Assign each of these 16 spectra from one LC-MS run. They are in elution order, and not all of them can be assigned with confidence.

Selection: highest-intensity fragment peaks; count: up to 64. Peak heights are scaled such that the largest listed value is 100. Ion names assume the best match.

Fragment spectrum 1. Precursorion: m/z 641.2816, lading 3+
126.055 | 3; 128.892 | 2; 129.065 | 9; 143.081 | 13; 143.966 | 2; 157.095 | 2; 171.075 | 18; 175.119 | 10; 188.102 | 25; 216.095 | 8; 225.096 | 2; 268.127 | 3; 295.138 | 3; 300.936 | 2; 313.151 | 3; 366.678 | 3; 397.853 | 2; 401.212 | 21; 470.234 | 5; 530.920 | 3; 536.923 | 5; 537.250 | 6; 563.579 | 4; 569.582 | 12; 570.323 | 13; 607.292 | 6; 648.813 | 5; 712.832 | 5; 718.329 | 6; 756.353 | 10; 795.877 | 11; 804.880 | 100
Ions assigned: 175.12 = y1, 188.10 = a2, 216.10 = b2, 295.14 = b3-H2O, 313.15 = b3, 401.21 = y3, 470.23 = y4-H3PO4, 569.58 = y14 3+, 607.29 = y5-H3PO4, 648.81 = y11-H3PO4 2+, 712.83 = y12-H3PO4 2+, 756.35 = y13-H3PO4 2+, 804.88 = y14-H3PO4 2+
Best hit: NTPSQHSHSIQHS(+79.97)PER
Estimated confidence: firm
Modified residues: phosphorylation on S13
Formula: C75H117N28O30P
Mass error: +0.1 ppm
Explained intensity: 67%

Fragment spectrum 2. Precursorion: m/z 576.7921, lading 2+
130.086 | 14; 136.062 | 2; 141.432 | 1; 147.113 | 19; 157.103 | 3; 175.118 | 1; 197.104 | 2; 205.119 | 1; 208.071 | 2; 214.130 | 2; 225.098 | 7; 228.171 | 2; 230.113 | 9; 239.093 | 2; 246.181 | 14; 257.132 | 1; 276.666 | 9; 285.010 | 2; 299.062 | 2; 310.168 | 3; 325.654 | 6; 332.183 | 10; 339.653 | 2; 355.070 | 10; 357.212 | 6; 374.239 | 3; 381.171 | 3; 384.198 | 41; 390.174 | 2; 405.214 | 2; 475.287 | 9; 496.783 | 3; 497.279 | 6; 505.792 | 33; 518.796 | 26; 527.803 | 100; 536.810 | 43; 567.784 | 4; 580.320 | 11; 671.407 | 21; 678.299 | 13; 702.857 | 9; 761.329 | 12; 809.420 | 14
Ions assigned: 130.09 = y1-NH3, 147.11 = y1, 197.10 = b2-NH3, 214.13 = b2, 228.17 = y2-H2O, 230.11 = internal TQ, 246.18 = y2, 339.65 = b6 2+, 357.21 = y3-NH3, 374.24 = y3, 381.17 = b7-H2O 2+, 384.20 = b4-H3PO4, 390.17 = b7 2+, 405.21 = b8-H3PO4 2+, 475.29 = y4, 527.80 = parent-H3PO4 2+, 567.78 = parent-H2O 2+, 580.32 = b6-H3PO4, 671.41 = y6, 678.30 = b6, 761.33 = b7-H2O, 809.42 = b8-H3PO4
Best hit: RGTS(+79.97)PVTQVK
Estimated confidence: good
Alternative assignments: RGT(+79.97)SPVTQVK, speculative
Localization is not certain.
Modified residues: phosphorylation on S4
Formula: C45H82N15O18P
Mass error: -0.3 ppm
Explained intensity: 62%

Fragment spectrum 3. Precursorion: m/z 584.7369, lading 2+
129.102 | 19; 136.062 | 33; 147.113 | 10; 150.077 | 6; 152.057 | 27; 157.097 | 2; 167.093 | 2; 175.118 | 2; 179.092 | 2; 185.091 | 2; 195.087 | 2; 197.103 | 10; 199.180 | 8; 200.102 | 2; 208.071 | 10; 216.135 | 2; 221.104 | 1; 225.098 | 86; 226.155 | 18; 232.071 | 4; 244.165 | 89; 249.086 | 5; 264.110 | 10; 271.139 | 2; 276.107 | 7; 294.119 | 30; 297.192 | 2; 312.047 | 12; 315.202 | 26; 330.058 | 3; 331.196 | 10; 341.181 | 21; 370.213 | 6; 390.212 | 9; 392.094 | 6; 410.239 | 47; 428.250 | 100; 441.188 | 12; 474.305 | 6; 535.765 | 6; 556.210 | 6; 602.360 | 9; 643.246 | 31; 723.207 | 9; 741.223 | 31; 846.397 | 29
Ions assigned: 129.10 = y1-H2O, 147.11 = y1, 157.10 = internal PS-CO, 185.09 = internal PS, 197.10 = a2, 225.10 = b2, 226.16 = y2-H2O, 244.17 = y2, 294.12 = b3-H3PO4, 331.20 = y3, 392.09 = b3, 410.24 = y4-H2O, 428.25 = y4, 441.19 = b4-H3PO4, 643.25 = b6-H3PO4, 723.21 = b6-H2O, 741.22 = b6, 846.40 = y8-H3PO4
Best hit: SHS(+79.97)FSDPSPK
Estimated confidence: firm
Modified residues: phosphorylation on S3
Formula: C47H70N13O20P
Mass error: -0.4 ppm
Explained intensity: 70%

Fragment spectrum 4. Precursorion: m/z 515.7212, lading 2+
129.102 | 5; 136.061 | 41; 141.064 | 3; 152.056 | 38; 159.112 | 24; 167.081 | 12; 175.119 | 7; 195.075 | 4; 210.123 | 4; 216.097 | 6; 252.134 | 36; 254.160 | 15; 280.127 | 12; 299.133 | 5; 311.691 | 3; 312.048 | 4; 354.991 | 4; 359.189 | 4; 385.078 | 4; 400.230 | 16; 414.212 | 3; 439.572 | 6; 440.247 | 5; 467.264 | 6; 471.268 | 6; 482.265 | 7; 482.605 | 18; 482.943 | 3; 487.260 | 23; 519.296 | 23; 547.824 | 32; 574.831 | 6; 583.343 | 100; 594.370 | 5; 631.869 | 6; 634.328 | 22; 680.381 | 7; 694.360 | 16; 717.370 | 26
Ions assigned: 175.12 = y1, 216.10 = b2, 299.13 = b3-H3PO4, 359.19 = y7-H3PO4 2+, 400.23 = y4, 487.26 = y5, 634.33 = y6, 717.37 = y7-H3PO4
Best hit: SQT(+79.97)FSPGAR
Estimated confidence: firm
Modified residues: phosphorylation on T3
Formula: C40H64N13O17P
Mass error: -0.2 ppm
Explained intensity: 19%

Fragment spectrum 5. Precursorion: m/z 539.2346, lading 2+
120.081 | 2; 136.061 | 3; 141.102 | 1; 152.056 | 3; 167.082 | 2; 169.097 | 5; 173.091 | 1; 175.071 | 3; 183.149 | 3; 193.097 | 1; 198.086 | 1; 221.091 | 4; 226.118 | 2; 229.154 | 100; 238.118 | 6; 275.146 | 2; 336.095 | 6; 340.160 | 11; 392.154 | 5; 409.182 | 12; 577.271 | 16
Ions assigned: 141.10 = internal PA-CO, 169.10 = internal PA, 175.07 = b2, 226.12 = internal PAG, 229.15 = y2, 336.10 = internal S(+79.97)PA, 340.16 = internal PAGN
Best hit: SSPAGNS(+79.97)PAPL
Estimated confidence: tentative

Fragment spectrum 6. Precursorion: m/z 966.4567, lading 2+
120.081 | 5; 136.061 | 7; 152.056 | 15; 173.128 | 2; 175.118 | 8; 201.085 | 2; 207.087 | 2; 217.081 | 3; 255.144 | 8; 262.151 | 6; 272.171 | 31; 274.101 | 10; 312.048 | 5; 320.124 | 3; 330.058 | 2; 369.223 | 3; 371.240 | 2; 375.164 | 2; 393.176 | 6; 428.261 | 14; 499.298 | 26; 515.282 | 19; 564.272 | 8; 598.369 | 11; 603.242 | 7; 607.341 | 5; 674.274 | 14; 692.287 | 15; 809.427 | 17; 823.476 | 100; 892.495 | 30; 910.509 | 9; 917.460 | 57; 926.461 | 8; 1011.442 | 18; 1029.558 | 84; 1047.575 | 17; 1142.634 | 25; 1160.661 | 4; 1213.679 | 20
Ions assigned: 120.08 = imm. F, 175.12 = y1, 201.09 = internal AE, 217.08 = b2, 255.14 = y2-NH3, 272.17 = y2, 274.10 = b3, 320.12 = internal DGF, 371.24 = y3, 428.26 = y4, 499.30 = y5, 515.28 = y10-H3PO4 2+, 564.27 = y10 2+, 598.37 = y6, 603.24 = b6-H2O, 607.34 = y12-H3PO4 2+, 674.27 = b7-H2O, 692.29 = b7, 809.43 = y16-H3PO4 2+, 823.48 = y8, 892.50 = y9-H3PO4, 917.46 = parent-H3PO4 2+, 1011.44 = b10-H3PO4, 1029.56 = y10-H3PO4, 1142.63 = y11-H3PO4, 1213.68 = y12-H3PO4
Best hit: TDGFAEAIHS(+79.97)PQVAGVPR
Estimated confidence: firm
Modified residues: phosphorylation on S10
Formula: C81H127N24O29P
Mass error: +2.6 ppm
Explained intensity: 86%

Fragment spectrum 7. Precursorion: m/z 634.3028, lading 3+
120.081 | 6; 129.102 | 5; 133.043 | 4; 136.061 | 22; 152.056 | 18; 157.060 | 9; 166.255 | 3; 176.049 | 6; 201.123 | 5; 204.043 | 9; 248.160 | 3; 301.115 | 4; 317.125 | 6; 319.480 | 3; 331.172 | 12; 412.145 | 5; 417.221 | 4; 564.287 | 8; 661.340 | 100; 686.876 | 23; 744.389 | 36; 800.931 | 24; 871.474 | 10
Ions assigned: 120.08 = imm. F, 331.17 = y5 2+, 417.22 = y3, 564.29 = y4, 661.34 = y5, 686.88 = y11-H3PO4 2+, 744.39 = y12-H3PO4 2+, 800.93 = y13-H3PO4 2+, 871.47 = y7
Best hit: SDLDYIRS(+79.97)PLPFQNR
Estimated confidence: firm
Modified residues: phosphorylation on S8
Formula: C81H126N23O28P
Mass error: -0.8 ppm
Explained intensity: 69%

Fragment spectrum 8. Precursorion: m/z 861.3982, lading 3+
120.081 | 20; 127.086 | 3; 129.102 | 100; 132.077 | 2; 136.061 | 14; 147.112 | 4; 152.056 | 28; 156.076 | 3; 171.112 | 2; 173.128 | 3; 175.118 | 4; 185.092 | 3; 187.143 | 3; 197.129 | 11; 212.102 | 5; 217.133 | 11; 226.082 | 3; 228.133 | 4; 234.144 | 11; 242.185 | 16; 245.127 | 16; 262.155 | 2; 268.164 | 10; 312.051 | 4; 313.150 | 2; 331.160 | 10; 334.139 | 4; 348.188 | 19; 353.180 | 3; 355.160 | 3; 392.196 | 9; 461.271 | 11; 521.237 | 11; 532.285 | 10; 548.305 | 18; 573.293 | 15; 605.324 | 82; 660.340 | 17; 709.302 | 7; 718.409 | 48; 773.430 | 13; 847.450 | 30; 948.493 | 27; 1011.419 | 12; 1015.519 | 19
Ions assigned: 120.08 = imm. F, 129.10 = y1-H2O, 147.11 = y1, 171.11 = internal IG, 217.13 = internal PF-CO, 228.13 = internal LN, 234.14 = y2, 242.19 = b2, 245.13 = internal PF, 331.16 = y3-NH3, 334.14 = internal FEG, 348.19 = y3, 392.20 = internal PFF, 461.27 = y4, 521.24 = internal PFFE, 548.31 = y5, 573.29 = y11-H2O 2+, 605.32 = y6, 709.30 = y13 2+, 718.41 = y7, 847.45 = y8, 948.49 = y9
Best hit: LKPFFEGMSQSS(+79.97)SQTEIGSLNSK
Estimated confidence: speculative
Alternative assignments: LKPFFEGMSQS(+79.97)SSQTEIGSLNSK, speculative; LKPFFEGMSQSSS(+79.97)QTEIGSLNSK, speculative; LKPFFEGMS(+79.97)QSSSQTEIGSLNSK, speculative
Localization is not certain.

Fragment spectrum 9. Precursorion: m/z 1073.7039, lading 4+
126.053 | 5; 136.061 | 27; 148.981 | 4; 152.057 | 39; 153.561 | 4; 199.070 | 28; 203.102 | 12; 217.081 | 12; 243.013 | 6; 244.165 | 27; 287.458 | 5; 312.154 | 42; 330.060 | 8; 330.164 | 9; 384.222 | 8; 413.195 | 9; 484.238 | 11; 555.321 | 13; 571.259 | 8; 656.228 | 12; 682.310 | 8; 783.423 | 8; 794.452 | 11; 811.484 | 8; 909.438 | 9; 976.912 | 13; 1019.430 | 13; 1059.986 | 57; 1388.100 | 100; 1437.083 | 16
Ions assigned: 199.07 = b2-H2O, 217.08 = b2, 244.17 = y2, 312.15 = b3-H2O, 330.16 = b3, 384.22 = y4-H3PO4, 484.24 = b5-H2O, 656.23 = internal PGPC(+57.02)ED, 682.31 = y6, 909.44 = y8, 1388.10 = y25-H3PO4 2+, 1437.08 = y25 2+
Best hit: ESLATSEMSAFHQPGPC(+57.02)EDPSC(+57.02)LTHGDYYDNLSLAS(+79.97)PK
Estimated confidence: tentative

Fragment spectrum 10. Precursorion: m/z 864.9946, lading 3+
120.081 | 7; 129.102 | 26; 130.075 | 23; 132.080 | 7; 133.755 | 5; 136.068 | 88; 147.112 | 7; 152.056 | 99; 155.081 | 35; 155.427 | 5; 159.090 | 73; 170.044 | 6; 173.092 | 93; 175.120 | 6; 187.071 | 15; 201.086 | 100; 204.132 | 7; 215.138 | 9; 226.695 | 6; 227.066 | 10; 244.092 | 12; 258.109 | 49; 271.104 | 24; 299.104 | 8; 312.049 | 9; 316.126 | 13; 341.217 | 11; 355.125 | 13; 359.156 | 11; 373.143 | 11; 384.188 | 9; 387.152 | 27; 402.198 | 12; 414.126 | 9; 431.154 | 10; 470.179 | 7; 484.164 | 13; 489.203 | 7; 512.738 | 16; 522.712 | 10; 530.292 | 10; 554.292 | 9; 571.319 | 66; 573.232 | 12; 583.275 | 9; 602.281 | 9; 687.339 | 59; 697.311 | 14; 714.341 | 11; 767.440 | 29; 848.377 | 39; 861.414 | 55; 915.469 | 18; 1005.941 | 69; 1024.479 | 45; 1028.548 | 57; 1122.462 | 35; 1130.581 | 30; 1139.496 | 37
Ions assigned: 120.08 = imm. F, 129.10 = y1-H2O, 147.11 = y1, 159.09 = imm. W, 173.09 = a2, 201.09 = b2, 204.13 = y2, 258.11 = b3, 359.16 = a4, 387.15 = b4, 402.20 = y4-H3PO4, 431.15 = internal WED, 489.20 = y8 2+, 530.29 = y5-H3PO4, 573.23 = b5, 1122.46 = y9-H3PO4
Best hit: AEGEWEDQEALDY(+79.97)FSDKES(+79.97)GK
Estimated confidence: tentative
Alternative assignments: AEGEWEDQEALDYFS(+79.97)DKES(+79.97)GK, speculative; AEGEWEDQEALDY(+79.97)FS(+79.97)DKESGK, speculative
Localization is not certain.

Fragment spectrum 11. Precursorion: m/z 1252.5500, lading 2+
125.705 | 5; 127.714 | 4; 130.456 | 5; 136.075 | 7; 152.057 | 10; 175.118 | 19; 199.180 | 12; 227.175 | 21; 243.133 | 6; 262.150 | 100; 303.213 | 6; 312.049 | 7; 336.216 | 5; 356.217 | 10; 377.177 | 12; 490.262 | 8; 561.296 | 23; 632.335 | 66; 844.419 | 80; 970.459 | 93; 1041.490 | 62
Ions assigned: 136.08 = imm. Y, 175.12 = y1, 199.18 = a2, 227.18 = b2, 243.13 = internal LE, 262.15 = y2, 356.22 = b3, 377.18 = y3, 490.26 = y4, 561.30 = y5, 632.34 = y6, 844.42 = y8, 970.46 = y10-H3PO4, 1041.49 = y11-H3PO4
Best hit: ILEYNNENDFLAGS(+79.97)PDAAIDSR
Estimated confidence: firm
Modified residues: phosphorylation on S14
Formula: C104H159N28O42P
Mass error: -2.0 ppm
Explained intensity: 92%

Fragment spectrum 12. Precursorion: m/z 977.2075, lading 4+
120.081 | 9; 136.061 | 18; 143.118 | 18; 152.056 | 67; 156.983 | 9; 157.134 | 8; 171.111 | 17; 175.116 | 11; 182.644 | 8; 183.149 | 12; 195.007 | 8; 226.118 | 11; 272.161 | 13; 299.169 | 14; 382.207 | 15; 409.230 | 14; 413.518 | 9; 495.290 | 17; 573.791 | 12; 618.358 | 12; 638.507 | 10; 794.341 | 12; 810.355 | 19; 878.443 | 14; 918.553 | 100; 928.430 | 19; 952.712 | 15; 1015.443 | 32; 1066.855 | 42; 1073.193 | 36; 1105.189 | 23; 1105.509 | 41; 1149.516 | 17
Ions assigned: 120.08 = imm. F, 143.12 = a2, 171.11 = b2, 175.12 = y1, 299.17 = b3, 382.21 = internal PGIGG, 409.23 = y3, 495.29 = b5-H3PO4, 918.55 = y8, 952.71 = parent-H3PO4 4+, 1105.19 = y29 3+, 1105.51 = b11
Best hit: GLQLT(+79.97)PGIGGMQQHFFDDEDRTVPST(+79.97)PTLVVPHR
Estimated confidence: speculative
Alternative assignments: GLQLT(+79.97)PGIGGMQQHFFDDEDRTVPS(+79.97)TPTLVVPHR, speculative; GLQLT(+79.97)PGIGGMQQHFFDDEDRT(+79.97)VPSTPTLVVPHR, speculative
Localization is not certain.

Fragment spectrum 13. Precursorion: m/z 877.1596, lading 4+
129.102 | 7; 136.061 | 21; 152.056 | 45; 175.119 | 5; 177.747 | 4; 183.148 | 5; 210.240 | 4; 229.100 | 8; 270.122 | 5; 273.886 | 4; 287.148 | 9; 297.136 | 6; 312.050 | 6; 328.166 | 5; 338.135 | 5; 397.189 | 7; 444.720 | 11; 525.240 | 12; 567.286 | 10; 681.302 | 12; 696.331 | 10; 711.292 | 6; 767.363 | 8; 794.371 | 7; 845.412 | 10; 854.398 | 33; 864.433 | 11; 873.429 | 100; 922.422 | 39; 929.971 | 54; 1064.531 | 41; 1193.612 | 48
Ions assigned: 175.12 = y1, 229.10 = internal PM, 287.15 = a2, 297.14 = b2-H2O, 328.17 = internal PMV, 397.19 = b3-NH3, 525.24 = b4-H2O, 567.29 = y5, 696.33 = y6, 767.36 = y7, 854.40 = y8, 873.43 = y18-H3PO4 2+, 922.42 = y18 2+, 929.97 = y19-H3PO4 2+, 1064.53 = y10, 1193.61 = y24-H3PO4 2+
Best hit: QWVESS(+79.97)PKPMVSLLGSGRPTGS(+79.97)PLSAEFSGTR
Estimated confidence: tentative
Alternative assignments: QWVES(+79.97)SPKPMVSLLGSGRPTGS(+79.97)PLSAEFSGTR, speculative; QWVESS(+79.97)PKPMVSLLGS(+79.97)GRPTGSPLSAEFSGTR, speculative; QWVESS(+79.97)PKPMVSLLGSGRPT(+79.97)GSPLSAEFSGTR, speculative
Localization is not certain.

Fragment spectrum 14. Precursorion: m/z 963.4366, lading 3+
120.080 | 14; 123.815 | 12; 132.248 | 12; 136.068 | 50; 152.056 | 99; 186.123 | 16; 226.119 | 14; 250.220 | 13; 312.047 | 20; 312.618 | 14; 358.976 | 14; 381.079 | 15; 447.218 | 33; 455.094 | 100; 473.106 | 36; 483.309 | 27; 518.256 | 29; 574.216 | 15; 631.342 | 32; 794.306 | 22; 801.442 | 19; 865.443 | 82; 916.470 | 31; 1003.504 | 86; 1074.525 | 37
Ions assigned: 120.08 = imm. F, 447.22 = y4, 518.26 = y5, 631.34 = y6, 801.44 = y8, 916.47 = y9, 1003.50 = y10
Best hit: FVSSSSSGAYGGGY(+79.97)GGVLTASDGLLAGNEK
Estimated confidence: speculative
Alternative assignments: FVSSSSSGAY(+79.97)GGGYGGVLTASDGLLAGNEK, speculative; FVSS(+79.97)SSSGAYGGGYGGVLTASDGLLAGNEK, speculative; FVS(+79.97)SSSSGAYGGGYGGVLTASDGLLAGNEK, speculative
Localization is not certain.

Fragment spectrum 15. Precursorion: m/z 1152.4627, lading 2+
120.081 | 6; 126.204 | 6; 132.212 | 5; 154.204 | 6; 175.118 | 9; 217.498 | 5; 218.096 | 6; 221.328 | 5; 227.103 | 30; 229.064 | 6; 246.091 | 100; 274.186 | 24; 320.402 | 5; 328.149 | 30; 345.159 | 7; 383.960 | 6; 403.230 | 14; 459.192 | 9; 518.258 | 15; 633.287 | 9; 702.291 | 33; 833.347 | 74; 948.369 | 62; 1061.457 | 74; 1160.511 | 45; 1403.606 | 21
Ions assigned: 175.12 = y1, 218.10 = a2, 227.10 = internal PE, 229.06 = b2-NH3, 246.09 = b2, 274.19 = y2, 328.15 = internal PET, 345.16 = b3, 403.23 = y3, 459.19 = internal PETM, 518.26 = y4, 633.29 = y5, 833.35 = y7-H3PO4, 948.37 = y8-H3PO4, 1061.46 = y9-H3PO4, 1160.51 = y10-H3PO4, 1403.61 = y12-H3PO4
Best hit: MNVPETMNEVLDMS(+79.97)DDEVR
Estimated confidence: firm
Modified residues: phosphorylation on S14
Formula: C89H147N24O39PS3
Mass error: -2.1 ppm
Explained intensity: 87%

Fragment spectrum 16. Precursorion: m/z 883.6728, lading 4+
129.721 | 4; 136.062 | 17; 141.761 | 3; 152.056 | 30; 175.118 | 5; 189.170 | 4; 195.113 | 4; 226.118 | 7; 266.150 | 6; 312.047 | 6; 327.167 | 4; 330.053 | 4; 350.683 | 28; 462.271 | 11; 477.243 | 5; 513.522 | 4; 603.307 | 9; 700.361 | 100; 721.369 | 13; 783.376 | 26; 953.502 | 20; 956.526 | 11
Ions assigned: 175.12 = y1, 195.11 = internal PP, 226.12 = internal PAG, 266.15 = internal PPA, 327.17 = internal PAGT, 350.68 = y6 2+, 462.27 = internal PPAPV, 603.31 = y5, 700.36 = y6, 721.37 = b8, 953.50 = y9-H3PO4
Best hit: GAMPPAPVPAGTPAPPGPATMMPDGTLGLT(+79.97)PPTTER
Estimated confidence: tentative

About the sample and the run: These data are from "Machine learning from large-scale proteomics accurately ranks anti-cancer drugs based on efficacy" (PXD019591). Sampled organism(s): Homo sapiens. Experimental condition: material: cancer cell line. Digestion was done with trypsin. MS used: Q Exactive Plus.